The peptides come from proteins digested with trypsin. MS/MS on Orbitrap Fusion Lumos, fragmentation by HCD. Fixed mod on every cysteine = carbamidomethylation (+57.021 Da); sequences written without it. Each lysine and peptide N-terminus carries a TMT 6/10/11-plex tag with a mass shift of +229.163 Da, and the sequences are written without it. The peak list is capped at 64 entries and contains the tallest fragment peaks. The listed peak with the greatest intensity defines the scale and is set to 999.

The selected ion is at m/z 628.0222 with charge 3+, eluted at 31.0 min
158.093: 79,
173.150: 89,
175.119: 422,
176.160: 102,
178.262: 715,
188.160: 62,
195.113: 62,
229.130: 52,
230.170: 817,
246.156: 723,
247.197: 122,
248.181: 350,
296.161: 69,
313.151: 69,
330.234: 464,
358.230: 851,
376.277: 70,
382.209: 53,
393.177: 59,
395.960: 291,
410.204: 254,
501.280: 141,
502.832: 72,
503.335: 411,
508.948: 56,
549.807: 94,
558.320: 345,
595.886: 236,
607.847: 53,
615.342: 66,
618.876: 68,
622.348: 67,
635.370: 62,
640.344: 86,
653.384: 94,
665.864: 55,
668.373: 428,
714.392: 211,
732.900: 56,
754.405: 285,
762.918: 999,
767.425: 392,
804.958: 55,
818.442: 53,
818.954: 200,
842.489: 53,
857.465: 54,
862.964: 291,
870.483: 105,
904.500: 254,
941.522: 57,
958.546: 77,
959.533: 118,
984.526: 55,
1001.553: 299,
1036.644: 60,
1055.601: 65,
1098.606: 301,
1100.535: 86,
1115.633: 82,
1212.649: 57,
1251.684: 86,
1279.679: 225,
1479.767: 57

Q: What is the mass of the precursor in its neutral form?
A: Neutral mass: 1881.045 Da; formula: (m/z − 1.00728) × 3.

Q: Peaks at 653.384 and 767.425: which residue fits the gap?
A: Observed difference: 114.041. Matching residue: asparagine (N). Residue mass: 114.043.

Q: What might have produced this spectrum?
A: QPPTNPPPRPPVEAR
Certainty: confident

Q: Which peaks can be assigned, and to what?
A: 175.12 (y(1)); 246.16 (y(2)); 668.37 (y(6)); 1115.63 (y(10)); 558.32 (y(10)^2+); 615.34 (y(11)^2+); 665.86 (y(12)^2+); 714.39 (y(13)^2+); 762.92 (y(14)^2+); 508.95 (y(14)^3+); 358.23 (b(1)); 653.38 (b(4)); 767.43 (b(5)); 607.85 (b(9)^2+); 818.95 (b(13)^2+); 158.09 (y(1)-17); 229.13 (y(2)-17); 904.50 (y(8)-17); 1001.55 (y(9)-17); 501.28 (y(9)-17^2+); 1098.61 (y(10)-17); 549.81 (y(10)-17^2+); 1212.65 (y(11)-17); 754.41 (y(14)-17^2+); 635.37 (b(4)-18); 330.23 (a(1)); 622.35 (parent-17^3+); 195.11 (PP internal); 296.16 (PPT internal); 313.15 (PTN internal); 410.20 (PPTN internal); 230.17 (tag ion)